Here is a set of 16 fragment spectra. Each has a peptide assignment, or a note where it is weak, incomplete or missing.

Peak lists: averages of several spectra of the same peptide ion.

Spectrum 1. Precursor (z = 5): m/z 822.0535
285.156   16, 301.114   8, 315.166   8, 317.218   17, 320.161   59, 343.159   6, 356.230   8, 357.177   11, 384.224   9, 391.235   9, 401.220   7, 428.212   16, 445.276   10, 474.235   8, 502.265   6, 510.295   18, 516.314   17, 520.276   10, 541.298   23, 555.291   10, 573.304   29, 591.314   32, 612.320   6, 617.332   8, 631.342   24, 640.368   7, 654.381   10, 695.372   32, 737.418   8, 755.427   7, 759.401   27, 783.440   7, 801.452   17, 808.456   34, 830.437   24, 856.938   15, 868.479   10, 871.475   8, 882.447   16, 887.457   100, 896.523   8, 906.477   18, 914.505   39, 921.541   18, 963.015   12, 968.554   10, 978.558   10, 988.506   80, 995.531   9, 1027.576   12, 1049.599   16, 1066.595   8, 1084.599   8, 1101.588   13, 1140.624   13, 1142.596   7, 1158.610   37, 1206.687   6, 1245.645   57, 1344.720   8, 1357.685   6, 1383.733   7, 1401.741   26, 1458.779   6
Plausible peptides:
1) TAFVTAPLLTSLEGGVPVVVDGQIIGAVGVSGLTGAQDAQVAK (90%)
Matched intensity: 59%
Annotated peaks: 285.156 int(GAVG) | 301.114 int(DGQ) | 317.218 y3 | 320.161 b3 | 343.159 int(EGGV) | 357.177 int(LEGG) | 401.220 b4-H2O | 445.276 y4 | 502.265 b5-H2O | 510.295 int(PVVVD) | 516.314 y5 | 520.276 b5 | 573.304 b6-H2O | 591.314 b6 | 631.342 y6 | 759.401 y7 | 783.440 b8-H2O | 801.452 b8 | 830.437 y8 | 871.475 y19++ | 887.457 y9 | 896.523 b9-H2O | 988.506 y10 | 1084.599 b11-H2O | 1101.588 y11 | 1158.610 y12 | 1245.645 y13 | 1458.779 b15

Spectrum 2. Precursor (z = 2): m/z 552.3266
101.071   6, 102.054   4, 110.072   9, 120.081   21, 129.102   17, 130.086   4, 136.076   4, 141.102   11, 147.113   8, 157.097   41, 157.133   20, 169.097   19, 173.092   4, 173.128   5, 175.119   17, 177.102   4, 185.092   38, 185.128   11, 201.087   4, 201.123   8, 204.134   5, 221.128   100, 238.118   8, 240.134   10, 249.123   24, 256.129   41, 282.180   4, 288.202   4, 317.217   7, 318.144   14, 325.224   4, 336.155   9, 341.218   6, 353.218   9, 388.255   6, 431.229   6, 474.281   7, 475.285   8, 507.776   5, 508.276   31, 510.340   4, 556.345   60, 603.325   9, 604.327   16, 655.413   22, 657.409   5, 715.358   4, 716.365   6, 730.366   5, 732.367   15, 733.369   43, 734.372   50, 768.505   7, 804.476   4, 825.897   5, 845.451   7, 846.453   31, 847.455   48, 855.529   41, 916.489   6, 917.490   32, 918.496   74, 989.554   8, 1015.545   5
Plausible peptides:
1) TFSIVPAALGK (99%)
Matched intensity: 34%
Annotated peaks: 120.081 imm. F | 129.102 y1-H2O | 130.086 y1-NH3 | 147.113 y1 | 204.134 y2 | 221.128 a2 | 240.134 int(PAA) | 249.123 b2 | 317.217 y3 | 318.144 b3-H2O | 336.155 b3 | 353.218 int(PAAL) | 388.255 y4 | 431.229 b4-H2O | 556.345 y6 | 655.413 y7 | 855.529 y9

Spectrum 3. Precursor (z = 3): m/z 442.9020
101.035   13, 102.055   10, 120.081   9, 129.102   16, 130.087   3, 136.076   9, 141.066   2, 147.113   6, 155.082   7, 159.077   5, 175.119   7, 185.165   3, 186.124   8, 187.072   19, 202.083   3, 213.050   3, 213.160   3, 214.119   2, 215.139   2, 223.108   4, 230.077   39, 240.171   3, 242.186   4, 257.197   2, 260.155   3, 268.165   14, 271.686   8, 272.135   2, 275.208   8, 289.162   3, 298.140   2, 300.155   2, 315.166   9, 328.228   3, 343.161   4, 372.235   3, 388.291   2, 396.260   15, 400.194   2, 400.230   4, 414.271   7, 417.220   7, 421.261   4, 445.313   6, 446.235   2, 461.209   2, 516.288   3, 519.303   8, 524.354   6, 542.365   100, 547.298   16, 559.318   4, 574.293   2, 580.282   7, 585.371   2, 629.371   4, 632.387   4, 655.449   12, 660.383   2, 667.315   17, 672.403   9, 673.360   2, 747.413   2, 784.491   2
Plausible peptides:
1) SRGVFISYQNR (99%)
Matched intensity: 20%
Annotated peaks: 120.081 imm. F | 136.076 imm. Y | 175.119 y1 | 272.135 y2-NH3 | 289.162 y2 | 372.235 a4 | 400.194 y3-NH3 | 400.230 b4 | 417.220 y3 | 519.303 a5 | 547.298 b5 | 580.282 y4 | 632.387 a6 | 660.383 b6 | 667.315 y5 | 747.413 b7

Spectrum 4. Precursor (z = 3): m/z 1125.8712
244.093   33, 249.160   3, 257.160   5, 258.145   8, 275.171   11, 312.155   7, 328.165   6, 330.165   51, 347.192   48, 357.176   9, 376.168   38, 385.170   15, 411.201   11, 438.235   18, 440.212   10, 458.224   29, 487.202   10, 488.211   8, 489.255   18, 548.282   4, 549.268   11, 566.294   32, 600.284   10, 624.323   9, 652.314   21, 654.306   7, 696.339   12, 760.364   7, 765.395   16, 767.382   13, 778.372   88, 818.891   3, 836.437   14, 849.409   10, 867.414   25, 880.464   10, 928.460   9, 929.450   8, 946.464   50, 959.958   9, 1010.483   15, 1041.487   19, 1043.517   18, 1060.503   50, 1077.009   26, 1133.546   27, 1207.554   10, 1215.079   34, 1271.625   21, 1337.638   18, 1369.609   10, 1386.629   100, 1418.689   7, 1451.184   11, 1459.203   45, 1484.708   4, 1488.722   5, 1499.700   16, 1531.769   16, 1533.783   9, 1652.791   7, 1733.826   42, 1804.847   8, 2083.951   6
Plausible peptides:
1) TLDQ(deam)PFMLYLAYNAPHLPNDNPAPDQYQK (95%)
Matched intensity: 72%
Annotated peaks: 244.093 int(DQ) | 257.160 y2-H2O | 258.145 y2-NH3 | 275.171 y2 | 312.155 b3-H2O | 330.165 b3 | 376.168 int(PFM) | 438.235 y3 | 440.212 int(LPND) | 489.255 int(PFML) | 548.282 y4-H2O | 549.268 y4-NH3 | 566.294 y4 | 652.314 int(PFMLY) | 760.364 y6-H2O | 765.395 int(PFMLYL) | 778.372 y6 | 818.891 y14++ | 849.409 y7 | 867.414 y15++ | 928.460 y8-H2O | 929.450 b8-H2O | 946.464 y8 | 959.958 y17++ | 1041.487 y18++ | 1060.503 y9 | 1077.009 y19++ | 1133.546 y20++ | 1215.079 y21++ | 1271.625 y22++ | 1369.609 y12-NH3 | 1386.629 y12 | 1459.203 y25++ | 1499.700 y13 | 1733.826 y15 | 1804.847 y16

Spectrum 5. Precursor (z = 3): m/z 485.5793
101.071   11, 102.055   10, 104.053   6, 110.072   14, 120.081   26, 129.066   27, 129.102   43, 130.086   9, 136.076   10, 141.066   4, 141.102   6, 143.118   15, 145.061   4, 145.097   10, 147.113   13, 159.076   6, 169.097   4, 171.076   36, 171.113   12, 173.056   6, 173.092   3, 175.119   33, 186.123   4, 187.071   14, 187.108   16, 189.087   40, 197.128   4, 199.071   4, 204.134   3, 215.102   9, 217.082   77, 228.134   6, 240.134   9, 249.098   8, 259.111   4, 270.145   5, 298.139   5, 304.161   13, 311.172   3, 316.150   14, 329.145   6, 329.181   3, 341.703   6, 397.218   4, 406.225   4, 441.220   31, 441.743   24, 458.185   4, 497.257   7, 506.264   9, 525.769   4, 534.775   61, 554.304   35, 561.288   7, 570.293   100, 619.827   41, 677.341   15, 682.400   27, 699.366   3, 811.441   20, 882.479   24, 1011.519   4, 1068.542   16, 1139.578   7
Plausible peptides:
1) TDVAGEAEKLHER (99%)
Matched intensity: 78%
Annotated peaks: 101.071 int(AG-CO) | 102.055 imm. E | 110.072 imm. H | 129.066 int(AG) | 143.118 int(VA-CO) | 159.076 int(GE-CO) | 171.113 int(VA) | 175.119 y1 | 187.071 int(GE) | 187.108 int(DV-CO) | 189.087 a2 | 199.071 b2-H2O | 215.102 int(DV) | 217.082 b2 | 228.134 int(VAG) | 298.139 b3-H2O | 304.161 y2 | 311.172 int(AEK-H2O) | 316.150 b3 | 329.145 int(AGEA) | 329.181 int(AEK) | 341.703 y5++ | 397.218 y6-H2O++ | 406.225 y6++ | 441.220 y3 | 441.743 y7++ | 497.257 y8-H2O++ | 506.264 y8++ | 525.769 y9-H2O++ | 534.775 y9++ | 554.304 y4 | 561.288 y10-H2O++ | 570.293 y10++ | 619.827 y11++ | 677.341 y12++ | 682.400 y5 | 811.441 y6 | 882.479 y7 | 1011.519 y8 | 1068.542 y9 | 1139.578 y10

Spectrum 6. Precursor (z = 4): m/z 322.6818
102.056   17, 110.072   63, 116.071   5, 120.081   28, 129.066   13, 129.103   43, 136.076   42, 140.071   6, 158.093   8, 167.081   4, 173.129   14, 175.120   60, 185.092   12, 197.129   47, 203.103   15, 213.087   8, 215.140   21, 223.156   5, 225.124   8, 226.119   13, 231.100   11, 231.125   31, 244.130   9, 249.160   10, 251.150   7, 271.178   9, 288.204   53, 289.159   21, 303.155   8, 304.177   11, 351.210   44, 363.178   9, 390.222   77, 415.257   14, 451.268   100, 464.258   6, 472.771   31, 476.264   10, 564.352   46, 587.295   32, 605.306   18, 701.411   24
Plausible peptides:
1) TEIDKHIYLR (99%)
Matched intensity: 56%
Annotated peaks: 102.056 imm. E | 110.072 imm. H | 136.076 imm. Y | 158.093 y1-NH3 | 175.120 y1 | 203.103 a2 | 213.087 b2-H2O | 223.156 int(HI-CO) | 231.100 b2 | 244.130 int(DK) | 251.150 int(HI) | 271.178 y2-NH3 | 288.204 y2 | 351.210 y5++ | 415.257 y6++ | 451.268 y3 | 464.258 y7-NH3++ | 472.771 y7++ | 564.352 y4 | 701.411 y5

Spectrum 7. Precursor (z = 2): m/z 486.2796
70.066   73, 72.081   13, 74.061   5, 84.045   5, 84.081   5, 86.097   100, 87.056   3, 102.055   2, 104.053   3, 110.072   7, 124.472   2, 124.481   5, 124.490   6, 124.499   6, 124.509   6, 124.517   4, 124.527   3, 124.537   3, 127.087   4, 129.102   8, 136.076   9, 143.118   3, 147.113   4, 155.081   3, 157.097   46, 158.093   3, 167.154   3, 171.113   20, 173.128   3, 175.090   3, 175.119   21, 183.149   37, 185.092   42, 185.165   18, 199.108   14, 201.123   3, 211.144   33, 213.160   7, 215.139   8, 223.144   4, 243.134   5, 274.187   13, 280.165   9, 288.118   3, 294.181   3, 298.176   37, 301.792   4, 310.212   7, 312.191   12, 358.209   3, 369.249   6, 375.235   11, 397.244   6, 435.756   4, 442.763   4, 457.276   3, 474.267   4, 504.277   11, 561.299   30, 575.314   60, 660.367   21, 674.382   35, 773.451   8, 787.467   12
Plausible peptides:
1) TPLVSAEVR (98%)
Matched intensity: 53%
Annotated peaks: 70.066 imm. P | 72.081 imm. V | 74.061 a1 | 84.045 imm. E-H2O | 86.097 imm. L/I | 102.055 imm. E | 158.093 y1-NH3 | 171.113 a2 | 175.119 y1 | 183.149 int(PL-CO) | 185.165 int(LV-CO) | 199.108 b2 | 211.144 int(PL) | 213.160 int(LV) | 274.187 y2 | 288.118 int(SAE) | 294.181 b3-H2O | 310.212 int(PLV) | 312.191 b3 | 435.756 y8++ | 474.267 y4 | 561.299 y5 | 660.367 y6 | 773.451 y7
Probable second peptide in the scan: SPLVAESIR/2 at m/z 486.28, with 185.092 b2 | 298.176 b3 | 375.235 y3 | 397.244 b4 | 504.277 y4 | 575.314 y5 | 674.382 y6 | 787.467 y7

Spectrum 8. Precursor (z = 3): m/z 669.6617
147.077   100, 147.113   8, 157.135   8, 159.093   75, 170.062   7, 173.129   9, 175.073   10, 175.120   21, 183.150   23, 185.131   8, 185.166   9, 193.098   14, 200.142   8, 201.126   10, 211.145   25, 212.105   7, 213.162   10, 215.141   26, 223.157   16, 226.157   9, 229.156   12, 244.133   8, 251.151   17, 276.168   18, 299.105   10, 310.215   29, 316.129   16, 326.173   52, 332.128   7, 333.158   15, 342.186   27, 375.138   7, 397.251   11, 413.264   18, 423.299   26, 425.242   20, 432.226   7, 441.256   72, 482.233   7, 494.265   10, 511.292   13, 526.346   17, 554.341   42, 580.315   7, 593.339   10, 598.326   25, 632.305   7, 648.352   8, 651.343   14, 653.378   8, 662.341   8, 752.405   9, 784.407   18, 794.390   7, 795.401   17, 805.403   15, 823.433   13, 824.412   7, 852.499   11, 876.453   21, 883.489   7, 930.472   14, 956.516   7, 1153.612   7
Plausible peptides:
1) SSPLDVSVYEPKGEVSWQ (90%)
Matched intensity: 32%
Annotated peaks: 147.077 y1 | 159.093 imm. W | 175.073 b2 | 244.133 a3 | 316.129 y2-NH3 | 326.173 int(PLD) | 333.158 y2 | 425.242 int(PLDV) | 482.233 b5-H2O | 511.292 int(PKGEV) | 598.326 int(PKGEVS) | 930.472 y8

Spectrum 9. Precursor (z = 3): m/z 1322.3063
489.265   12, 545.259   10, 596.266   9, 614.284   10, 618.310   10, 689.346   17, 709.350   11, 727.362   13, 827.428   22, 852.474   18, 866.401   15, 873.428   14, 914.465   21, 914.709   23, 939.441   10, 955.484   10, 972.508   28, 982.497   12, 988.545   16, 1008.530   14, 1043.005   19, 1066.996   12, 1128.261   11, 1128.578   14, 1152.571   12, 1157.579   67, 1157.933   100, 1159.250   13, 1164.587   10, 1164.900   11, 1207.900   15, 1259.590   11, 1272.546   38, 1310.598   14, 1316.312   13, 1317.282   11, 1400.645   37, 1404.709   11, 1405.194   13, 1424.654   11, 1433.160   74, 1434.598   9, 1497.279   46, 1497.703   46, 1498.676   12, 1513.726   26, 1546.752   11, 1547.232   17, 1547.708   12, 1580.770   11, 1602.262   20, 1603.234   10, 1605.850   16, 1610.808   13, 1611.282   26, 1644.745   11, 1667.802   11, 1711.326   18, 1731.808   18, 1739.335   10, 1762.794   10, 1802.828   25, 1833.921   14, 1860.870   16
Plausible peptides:
1) STGVEASIQVKPSYGLTDSEIASMIKDSMSYAEQDVK (99%)
Matched intensity: 44%
Annotated peaks: 489.265 y4 | 545.259 b6 | 614.284 b7-H2O | 618.310 y5 | 689.346 y6 | 727.362 b8-H2O | 866.401 y15++ | 873.428 b9 | 939.441 y8 | 955.484 b10-NH3 | 972.508 b10 | 1152.571 b23-NH3++ | 1259.590 y23++ | 1272.546 y11 | 1316.312 precursor-H2O+++ | 1400.645 y12 | 1404.709 b27++ | 1405.194 b27++ iso1 | 1424.654 y26-NH3++ | 1433.160 y26++ | 1513.726 y13 | 1546.752 y28++ | 1547.232 y28++ iso1 | 1547.708 y28++ iso2 | 1602.262 y29-NH3++ | 1610.808 y29++ | 1644.745 y14 | 1731.808 y15 | 1802.828 y16 | 1833.921 b18

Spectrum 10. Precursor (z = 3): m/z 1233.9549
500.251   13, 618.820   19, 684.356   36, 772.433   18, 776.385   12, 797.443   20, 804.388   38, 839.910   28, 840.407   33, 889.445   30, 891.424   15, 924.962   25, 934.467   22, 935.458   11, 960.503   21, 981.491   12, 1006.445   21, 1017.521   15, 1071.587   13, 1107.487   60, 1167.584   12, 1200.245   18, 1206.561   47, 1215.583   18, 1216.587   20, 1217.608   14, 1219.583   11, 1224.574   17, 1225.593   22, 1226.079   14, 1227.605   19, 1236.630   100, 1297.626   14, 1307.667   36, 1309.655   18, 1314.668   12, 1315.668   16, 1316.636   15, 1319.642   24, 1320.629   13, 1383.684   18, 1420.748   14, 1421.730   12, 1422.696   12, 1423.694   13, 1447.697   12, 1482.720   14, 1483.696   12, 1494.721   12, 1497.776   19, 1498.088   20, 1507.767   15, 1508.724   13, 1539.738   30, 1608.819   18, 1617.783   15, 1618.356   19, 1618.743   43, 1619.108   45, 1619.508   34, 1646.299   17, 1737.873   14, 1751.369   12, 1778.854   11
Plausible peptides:
1) TPPLGPQDQPDYLN(deam)AAVALETSLAPEELLNHTQR (90%)
Matched intensity: 28%
Annotated peaks: 618.820 y10++ | 934.467 b9 | 935.458 b9 iso1 | 1219.583 y10-NH3 | 1236.630 y10 | 1307.667 y11 | 1383.684 y25++ | 1420.748 y12 | 1421.730 y12 iso1 | 1422.696 b13 | 1423.694 b13 iso1 | 1447.697 y26++ | 1507.767 y13 | 1608.819 y14 | 1617.783 y29++ | 1646.299 y30++ | 1737.873 y15 | 1751.369 y32++ | 1778.854 b17

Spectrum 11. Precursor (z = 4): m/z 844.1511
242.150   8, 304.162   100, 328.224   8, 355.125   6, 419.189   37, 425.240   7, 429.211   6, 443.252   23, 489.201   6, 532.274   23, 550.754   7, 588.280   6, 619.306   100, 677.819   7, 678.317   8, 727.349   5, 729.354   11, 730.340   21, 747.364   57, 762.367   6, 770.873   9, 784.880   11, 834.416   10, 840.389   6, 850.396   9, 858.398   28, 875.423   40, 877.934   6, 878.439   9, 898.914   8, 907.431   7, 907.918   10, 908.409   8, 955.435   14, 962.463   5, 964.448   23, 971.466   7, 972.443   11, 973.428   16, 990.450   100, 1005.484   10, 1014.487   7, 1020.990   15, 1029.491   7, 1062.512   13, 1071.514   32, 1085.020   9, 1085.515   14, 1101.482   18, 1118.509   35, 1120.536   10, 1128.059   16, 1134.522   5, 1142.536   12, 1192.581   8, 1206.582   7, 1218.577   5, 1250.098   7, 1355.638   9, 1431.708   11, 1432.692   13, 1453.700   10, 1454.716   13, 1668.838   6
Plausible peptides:
1) TIIDIMEMYHALHVSWSN(deam)LQDQQSIDER (99%)
Matched intensity: 70%
Annotated peaks: 242.150 int(LQ) | 304.162 y2 | 328.224 b3 | 419.189 y3 | 425.240 b4-H2O | 429.211 y7-H2O++ | 443.252 b4 | 489.201 int(DIME) | 532.274 y4 | 550.754 y9-H2O++ | 619.306 y5 | 729.354 y6-H2O | 730.340 y6-NH3 | 747.364 y6 | 784.880 b13++ | 834.416 b14++ | 858.398 y7-NH3 | 875.423 y7 | 877.934 b15++ | 878.439 b15++ iso1 | 972.443 y8-H2O | 973.428 y8-NH3 | 990.450 y8 | 1005.484 b17-H2O++ | 1014.487 b17++ | 1101.482 y9-NH3 | 1118.509 y9 | 1192.581 b20++ | 1250.098 b21++ | 1431.708 b12 | 1432.692 b12 iso1

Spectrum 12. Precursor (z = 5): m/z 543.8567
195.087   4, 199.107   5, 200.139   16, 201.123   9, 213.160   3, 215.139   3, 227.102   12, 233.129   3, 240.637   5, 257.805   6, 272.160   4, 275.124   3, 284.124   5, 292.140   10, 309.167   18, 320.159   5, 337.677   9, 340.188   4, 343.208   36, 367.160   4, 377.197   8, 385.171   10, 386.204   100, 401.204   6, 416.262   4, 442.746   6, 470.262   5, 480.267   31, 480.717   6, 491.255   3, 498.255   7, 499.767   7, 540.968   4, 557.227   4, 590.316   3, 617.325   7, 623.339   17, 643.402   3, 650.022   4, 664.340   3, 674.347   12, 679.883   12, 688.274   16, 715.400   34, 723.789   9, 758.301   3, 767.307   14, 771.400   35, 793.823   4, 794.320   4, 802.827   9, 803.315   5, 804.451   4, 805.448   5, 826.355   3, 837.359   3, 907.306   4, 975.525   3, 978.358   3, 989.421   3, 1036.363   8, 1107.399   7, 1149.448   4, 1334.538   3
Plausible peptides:
1) TGPEIEDDYHNFDALNIPGHHPAR (90%)
Matched intensity: 63%
Annotated peaks: 195.087 int(GH) | 199.107 int(PE-CO) | 227.102 int(PE) | 240.637 y4++ | 257.805 y7+++ | 275.124 int(HH) | 284.124 int(GPE) | 292.140 int(PGH) | 309.167 y5++ | 337.677 y6++ | 340.188 int(PEI) | 343.208 y3 | 367.160 b4-H2O | 385.171 b4 | 386.204 y7++ | 442.746 y8++ | 470.262 a5 | 480.267 y4 | 491.255 y9-NH3++ | 498.255 b5 | 499.767 y9++ | 617.325 y5 | 674.347 y6 | 758.301 b13-H2O++ | 767.307 b13++ | 771.400 y7 | 793.823 b14-H2O++ | 794.320 b14-NH3++ | 802.827 b14++ | 803.315 b14++ iso1

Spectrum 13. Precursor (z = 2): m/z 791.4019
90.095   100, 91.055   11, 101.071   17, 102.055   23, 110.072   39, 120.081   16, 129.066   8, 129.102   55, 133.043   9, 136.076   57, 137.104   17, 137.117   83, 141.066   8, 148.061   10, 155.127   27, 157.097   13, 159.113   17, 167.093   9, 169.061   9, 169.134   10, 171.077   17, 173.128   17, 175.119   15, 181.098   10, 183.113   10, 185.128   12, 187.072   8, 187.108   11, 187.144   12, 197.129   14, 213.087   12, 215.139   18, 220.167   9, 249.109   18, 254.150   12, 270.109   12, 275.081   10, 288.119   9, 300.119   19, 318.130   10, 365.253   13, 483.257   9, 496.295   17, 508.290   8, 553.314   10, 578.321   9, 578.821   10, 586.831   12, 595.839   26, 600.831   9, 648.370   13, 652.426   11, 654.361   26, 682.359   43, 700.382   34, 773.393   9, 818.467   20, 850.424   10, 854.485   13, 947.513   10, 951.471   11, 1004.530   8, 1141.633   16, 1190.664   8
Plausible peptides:
1) TSEITVTSN(deam)GKSASAK (90%)
Matched intensity: 14%
Annotated peaks: 102.055 imm. E | 129.102 y1-H2O | 171.077 b2-H2O | 300.119 b3-H2O | 318.130 b3 | 648.370 y7 | 850.424 y9 | 951.471 y10

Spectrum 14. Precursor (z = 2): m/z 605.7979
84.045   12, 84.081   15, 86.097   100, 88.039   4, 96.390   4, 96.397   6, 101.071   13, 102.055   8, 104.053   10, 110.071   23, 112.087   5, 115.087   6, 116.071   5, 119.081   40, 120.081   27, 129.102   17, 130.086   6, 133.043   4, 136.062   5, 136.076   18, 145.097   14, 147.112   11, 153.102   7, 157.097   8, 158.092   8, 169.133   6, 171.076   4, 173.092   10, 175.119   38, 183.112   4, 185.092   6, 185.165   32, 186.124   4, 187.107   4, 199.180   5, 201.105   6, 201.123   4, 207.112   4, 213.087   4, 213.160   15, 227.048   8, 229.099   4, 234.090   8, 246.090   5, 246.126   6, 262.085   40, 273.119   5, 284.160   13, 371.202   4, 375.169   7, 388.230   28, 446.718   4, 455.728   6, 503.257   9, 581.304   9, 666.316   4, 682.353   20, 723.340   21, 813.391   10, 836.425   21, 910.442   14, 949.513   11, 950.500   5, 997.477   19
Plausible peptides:
1) TC(cam)ILGYN(deam)NVR (99%)
Matched intensity: 41%
Annotated peaks: 86.097 imm. L/I | 112.087 imm. R-NH3 | 133.043 imm. C(cam) | 136.076 imm. Y | 158.092 y1-NH3 | 175.119 y1 | 234.090 a2 | 262.085 b2 | 371.202 y3-NH3 | 375.169 b3 | 388.230 y3 | 503.257 y4 | 666.316 y5 | 723.340 y6 | 836.425 y7 | 949.513 y8 | 950.500 y8 iso1

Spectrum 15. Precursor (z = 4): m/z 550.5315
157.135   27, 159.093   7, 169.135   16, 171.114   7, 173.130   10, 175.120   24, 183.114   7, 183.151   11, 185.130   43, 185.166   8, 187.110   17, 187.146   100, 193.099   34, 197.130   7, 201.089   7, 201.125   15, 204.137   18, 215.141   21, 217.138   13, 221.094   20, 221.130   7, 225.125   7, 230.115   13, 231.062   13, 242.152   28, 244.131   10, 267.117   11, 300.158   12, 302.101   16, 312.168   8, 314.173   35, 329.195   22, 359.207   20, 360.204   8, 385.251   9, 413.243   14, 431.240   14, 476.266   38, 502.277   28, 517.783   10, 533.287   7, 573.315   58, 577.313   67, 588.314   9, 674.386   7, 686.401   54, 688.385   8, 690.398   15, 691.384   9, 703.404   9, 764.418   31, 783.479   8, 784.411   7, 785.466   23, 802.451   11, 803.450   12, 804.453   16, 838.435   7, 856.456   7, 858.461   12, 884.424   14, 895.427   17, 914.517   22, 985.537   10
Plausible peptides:
1) TLNDAVEVKHADN(deam)TLTFGPR (70%)
2) TLN(deam)DAVEVKHADNTLTFGPR (20%)
Too few site-determining ions to place the modification firmly.
Annotated peaks, taking the likeliest candidate: 175.120 y1 | 187.146 a2 | 197.130 b2-H2O | 215.141 b2 | 300.158 int(AVE) | 302.101 int(ADN(deam)) | 312.168 y3-NH3 | 329.195 y3 | 476.266 y4 | 577.313 y5 | 690.398 y6

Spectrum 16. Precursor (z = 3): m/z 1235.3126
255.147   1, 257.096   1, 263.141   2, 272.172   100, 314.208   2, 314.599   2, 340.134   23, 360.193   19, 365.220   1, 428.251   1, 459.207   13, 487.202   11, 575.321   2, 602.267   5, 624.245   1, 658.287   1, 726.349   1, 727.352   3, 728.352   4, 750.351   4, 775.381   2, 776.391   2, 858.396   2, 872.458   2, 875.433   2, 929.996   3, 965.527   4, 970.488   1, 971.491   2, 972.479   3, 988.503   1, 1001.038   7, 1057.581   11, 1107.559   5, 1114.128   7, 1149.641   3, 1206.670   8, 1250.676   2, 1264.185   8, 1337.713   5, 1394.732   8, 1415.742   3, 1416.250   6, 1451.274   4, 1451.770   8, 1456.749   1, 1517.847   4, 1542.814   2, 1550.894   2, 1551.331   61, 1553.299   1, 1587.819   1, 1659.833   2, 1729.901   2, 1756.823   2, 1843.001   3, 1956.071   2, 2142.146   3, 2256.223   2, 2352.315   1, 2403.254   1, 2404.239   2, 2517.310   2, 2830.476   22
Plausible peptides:
1) TVINFDNAIIAAGSRPIQLPFIPHEDPRIWDST (90%)
Matched intensity: 11%
Annotated peaks: 314.208 b3 | 428.251 b4 | 575.321 b5 | 858.396 b8-NH3 | 875.433 b8 | 970.488 b9-H2O | 971.491 b9-NH3 | 988.503 b9 | 1415.742 b26++ | 1416.250 b26++ iso1 | 2352.315 b22 | 2404.239 y20 | 2830.476 b26

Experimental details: Sample organism: Escherichia coli. Fragmentation technique: HCD.